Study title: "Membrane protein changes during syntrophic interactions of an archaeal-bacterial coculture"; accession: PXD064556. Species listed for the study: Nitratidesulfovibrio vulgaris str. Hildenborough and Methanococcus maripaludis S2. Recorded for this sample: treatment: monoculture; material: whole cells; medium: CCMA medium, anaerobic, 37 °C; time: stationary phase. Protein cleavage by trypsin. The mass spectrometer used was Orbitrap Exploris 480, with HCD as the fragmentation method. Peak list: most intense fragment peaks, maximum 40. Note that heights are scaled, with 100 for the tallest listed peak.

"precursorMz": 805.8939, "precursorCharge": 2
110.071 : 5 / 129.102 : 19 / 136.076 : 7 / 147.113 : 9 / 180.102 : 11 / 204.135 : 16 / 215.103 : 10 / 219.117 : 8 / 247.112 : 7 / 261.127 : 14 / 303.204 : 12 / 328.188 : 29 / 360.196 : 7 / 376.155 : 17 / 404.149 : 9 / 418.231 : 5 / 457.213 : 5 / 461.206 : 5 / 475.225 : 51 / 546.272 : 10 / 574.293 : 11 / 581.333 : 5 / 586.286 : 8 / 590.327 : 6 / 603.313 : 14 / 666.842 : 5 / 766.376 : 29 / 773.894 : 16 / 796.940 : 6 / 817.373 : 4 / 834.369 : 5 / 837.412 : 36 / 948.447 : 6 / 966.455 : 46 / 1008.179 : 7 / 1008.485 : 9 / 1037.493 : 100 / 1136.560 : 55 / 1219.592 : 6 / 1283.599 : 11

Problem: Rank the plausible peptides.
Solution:
#1 VDLM(ox)VAEAYQGDVGK: confident, 99%

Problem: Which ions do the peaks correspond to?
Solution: y10+ 1037.49, y11+ 1136.56, b4+ 475.23, y9+ 966.46, y8+ 837.41, b3+ 328.19, y7+ 766.38, y1-H2O+ 129.10, DLM(ox) internal 376.16, prec-CH4SO++ 773.89, y2+ 204.14, LM(ox) internal 261.13, y6+ 603.31, y3+ 303.20, y12+ 1283.60, b5+ 574.29, b2+ 215.10, y1+ 147.11, M(ox)V-CO internal 219.12, y6-NH3+ 586.29, Y immonium 136.08, M(ox)V internal 247.11, LM(ox)V internal 360.20, y9-H2O+ 948.45, y12-CH4SO+ 1219.59, b4-H2O+ 457.21, b6-CH4SO+ 581.33, y4+ 418.23

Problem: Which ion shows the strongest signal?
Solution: The ion y10+ accounts for m/z 1037.493: the last 10 residues (AEAYQGDVGK), charge 1+.